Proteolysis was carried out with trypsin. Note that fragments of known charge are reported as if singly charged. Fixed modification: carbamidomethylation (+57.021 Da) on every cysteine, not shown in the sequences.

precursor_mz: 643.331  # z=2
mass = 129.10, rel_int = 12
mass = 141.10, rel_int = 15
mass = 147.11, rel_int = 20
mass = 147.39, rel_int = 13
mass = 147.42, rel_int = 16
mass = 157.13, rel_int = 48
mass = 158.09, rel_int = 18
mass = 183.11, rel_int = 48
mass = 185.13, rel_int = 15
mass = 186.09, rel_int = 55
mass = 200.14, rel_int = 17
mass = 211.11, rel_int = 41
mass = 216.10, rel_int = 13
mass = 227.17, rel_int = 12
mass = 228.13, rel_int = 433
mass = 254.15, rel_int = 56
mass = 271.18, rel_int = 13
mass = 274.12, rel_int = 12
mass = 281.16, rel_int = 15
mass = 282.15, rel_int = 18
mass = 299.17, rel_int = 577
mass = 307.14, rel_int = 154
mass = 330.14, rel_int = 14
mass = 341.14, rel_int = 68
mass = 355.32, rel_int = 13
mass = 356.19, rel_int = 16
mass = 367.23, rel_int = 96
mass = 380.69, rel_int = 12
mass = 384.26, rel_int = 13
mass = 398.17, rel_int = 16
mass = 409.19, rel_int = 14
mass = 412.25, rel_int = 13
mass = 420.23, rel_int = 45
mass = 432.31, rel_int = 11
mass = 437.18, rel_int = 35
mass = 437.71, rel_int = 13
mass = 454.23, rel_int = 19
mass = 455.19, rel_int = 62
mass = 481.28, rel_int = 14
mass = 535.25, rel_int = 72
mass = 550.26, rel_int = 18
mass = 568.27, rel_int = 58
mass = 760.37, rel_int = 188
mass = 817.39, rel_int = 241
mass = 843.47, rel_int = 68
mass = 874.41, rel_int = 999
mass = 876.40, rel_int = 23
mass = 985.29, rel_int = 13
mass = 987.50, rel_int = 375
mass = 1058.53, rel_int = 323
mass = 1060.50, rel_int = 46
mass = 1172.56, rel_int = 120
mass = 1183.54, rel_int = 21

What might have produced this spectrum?
INALGGPQDICK
Confidence in the match: almost certain

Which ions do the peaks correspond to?
y1+ +K (147.11), y2+ +C (307.14), y3+ +I (420.23), y4+ +D (535.25), y6+ +PQ (760.37), y6++ (380.69), y7+ +G (817.39), y7++ (409.19), y8+ +G (874.41), y8++ (437.71), y9+ +L (987.50), y10+ +A (1058.53), y11+ +N (1172.56), b2+ +IN (228.13), b3+ +A (299.17), b4+ +L (412.25), y1-H2O+ (129.10), b2-NH3+ (211.11), b3-H2O+ (281.16), b3-NH3+ (282.15), a2+ (200.14), a3+ (271.18), a4+ (384.26), internal-AL-CO (157.13), internal-NA-CO (158.09), internal-AL (185.13), internal-NA (186.09), internal-IC (274.12), internal-PQD (341.14), internal-NALG (356.19), internal-GPQD (398.17), internal-PQDI (454.23)

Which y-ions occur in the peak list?
y1, y2, y3, y4, y6, y7, y8, y9, y10 and y11.

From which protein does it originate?
Calcium-transporting ATPase (LOC113498289, A0A7E5W0D9, Trichoplusia ni), residues 33 to 44.

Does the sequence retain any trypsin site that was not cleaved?
None present.